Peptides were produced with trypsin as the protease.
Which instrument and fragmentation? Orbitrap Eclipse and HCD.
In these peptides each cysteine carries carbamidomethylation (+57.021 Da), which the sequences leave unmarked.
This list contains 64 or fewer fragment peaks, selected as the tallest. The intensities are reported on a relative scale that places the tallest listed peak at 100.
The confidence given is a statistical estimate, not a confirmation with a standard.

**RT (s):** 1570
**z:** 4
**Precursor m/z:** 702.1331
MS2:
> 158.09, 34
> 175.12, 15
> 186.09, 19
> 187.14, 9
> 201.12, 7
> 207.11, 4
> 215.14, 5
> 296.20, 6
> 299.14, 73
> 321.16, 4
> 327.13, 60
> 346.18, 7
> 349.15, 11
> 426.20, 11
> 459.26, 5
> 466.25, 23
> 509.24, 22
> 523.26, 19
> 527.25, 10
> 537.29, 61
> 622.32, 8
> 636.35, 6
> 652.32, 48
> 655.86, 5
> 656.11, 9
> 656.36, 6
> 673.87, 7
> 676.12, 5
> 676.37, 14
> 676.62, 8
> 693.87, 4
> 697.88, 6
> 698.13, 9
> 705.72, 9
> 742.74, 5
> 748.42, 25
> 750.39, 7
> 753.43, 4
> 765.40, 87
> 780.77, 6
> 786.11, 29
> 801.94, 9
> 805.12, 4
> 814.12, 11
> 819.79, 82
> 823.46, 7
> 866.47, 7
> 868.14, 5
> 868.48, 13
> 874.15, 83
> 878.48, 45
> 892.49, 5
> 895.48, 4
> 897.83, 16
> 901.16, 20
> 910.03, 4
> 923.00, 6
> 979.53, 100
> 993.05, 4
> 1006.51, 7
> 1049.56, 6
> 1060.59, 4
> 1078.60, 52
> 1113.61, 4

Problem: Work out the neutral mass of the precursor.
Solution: First m/z − 1.00728, then × 4: 2804.503 Da.

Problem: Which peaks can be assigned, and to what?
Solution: y1 = 175.12; y4 = 523.26; y5 = 636.35; y6 = 750.39; y8 = 1006.51; y13++ = 801.94; y14++ = 866.47; y15++ = 923.00; y17+++ = 705.72; y18+++ = 748.42; y19+++ = 786.11; y20+++ = 819.79; y21+++ = 874.15; y21++++ = 655.86; y22+++ = 897.83; b2 = 186.09; b3 = 349.15; b20+++ = 780.77; b21+++ = 823.46; y17-NH3++ = 1049.56; y18-NH3++ = 1113.61; a2 = 158.09; a3 = 321.16; prec-NH3++++ = 697.88; y21++++ 13C = 656.11; y21++++ 13C2 = 656.36; prec-NH3++++ 13C = 698.13

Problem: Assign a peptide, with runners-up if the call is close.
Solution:
  NAYTIKNRLEIVRVEQQNLGQYR (prob. 99%)
Further peaks fit a co-eluting peptide: YYVTIIDAPGHR (2+, m/z 702.87): b2 = 327.13; b3 = 426.20; y4 = 466.25; b4 = 527.25; y5 = 537.29; y6 = 652.32; y7 = 765.40; y8 = 878.48; y9 = 979.53; y10 = 1078.60